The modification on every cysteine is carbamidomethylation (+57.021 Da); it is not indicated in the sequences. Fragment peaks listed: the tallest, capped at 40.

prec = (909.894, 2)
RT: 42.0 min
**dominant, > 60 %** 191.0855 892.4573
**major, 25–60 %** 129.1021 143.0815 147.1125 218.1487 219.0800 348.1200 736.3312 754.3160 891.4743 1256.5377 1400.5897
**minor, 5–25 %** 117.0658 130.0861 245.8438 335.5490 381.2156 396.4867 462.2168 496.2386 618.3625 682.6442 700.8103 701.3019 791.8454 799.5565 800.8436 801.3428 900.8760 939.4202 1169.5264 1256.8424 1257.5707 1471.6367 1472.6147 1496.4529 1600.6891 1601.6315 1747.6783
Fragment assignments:
mz,ion
191.0855,a(2)
219.0800,b(2)
736.3312,y(14)^2+
1400.5897,y(13)
147.1125,y(1)
348.1200,b(3)
218.1487,y(2)
129.1021,y(1)-H2O
754.3160,y(6)
1256.5377,y(11)
939.4202,y(8)
1169.5264,y(10)
1471.6367,y(14)
900.8760,parent-H2O^2+
800.8436,y(15)^2+
1601.6315,b(15)
700.8103,y(13)^2+
1600.6891,y(15)
462.2168,y(4)
791.8454,y(15)-H2O^2+
130.0861,y(1)-NH3
Putative peptide: SMEAGSSTEGKYEDEAK
Est. probability: 99%
Close rivals: none
Mods: none
Intensity explained: 59%
Cleavages seen: 10 of 16
Residues whose order the peaks leave open: S1-M2, G5-S6, T8-E9, G10-K11, Y12-E13, D14-E15

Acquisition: The sample was obtained from Homo sapiens. Sample details: material: cell line; strain: TOV112DR. The sample was digested using trypsin. The technique used to fragment the peptides was HCD.